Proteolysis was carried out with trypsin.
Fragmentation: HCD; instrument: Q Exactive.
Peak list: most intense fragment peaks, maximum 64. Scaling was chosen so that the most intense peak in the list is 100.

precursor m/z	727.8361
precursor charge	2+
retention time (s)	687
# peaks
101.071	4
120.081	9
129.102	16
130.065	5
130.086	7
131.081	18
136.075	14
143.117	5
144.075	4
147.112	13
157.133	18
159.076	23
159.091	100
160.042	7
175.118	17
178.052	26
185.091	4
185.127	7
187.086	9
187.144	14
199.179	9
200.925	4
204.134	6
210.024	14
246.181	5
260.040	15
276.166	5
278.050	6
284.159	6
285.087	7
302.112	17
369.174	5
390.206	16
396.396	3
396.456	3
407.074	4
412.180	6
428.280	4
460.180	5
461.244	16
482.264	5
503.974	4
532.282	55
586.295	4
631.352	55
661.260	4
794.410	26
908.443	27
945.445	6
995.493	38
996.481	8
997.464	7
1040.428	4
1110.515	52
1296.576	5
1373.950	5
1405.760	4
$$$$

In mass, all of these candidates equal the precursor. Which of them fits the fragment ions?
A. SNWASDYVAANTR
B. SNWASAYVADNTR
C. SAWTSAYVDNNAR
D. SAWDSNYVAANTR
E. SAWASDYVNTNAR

D, sequence SAWDSNYVAANTR.

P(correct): 0.99
Identified fragments: 159.091 W immonium; 631.352 y6+; 532.282 y5+; 1110.515 y10+; 995.493 y9+; 908.443 y8+; 794.410 y7+; 159.076 b2+; 131.081 a2+; 175.118 y1+; 302.112 internal-WD; 461.244 y4+; 390.206 y3+; 136.075 Y immonium; 1296.576 y11+; 276.166 y2+; 460.180 b4+; 661.260 b6+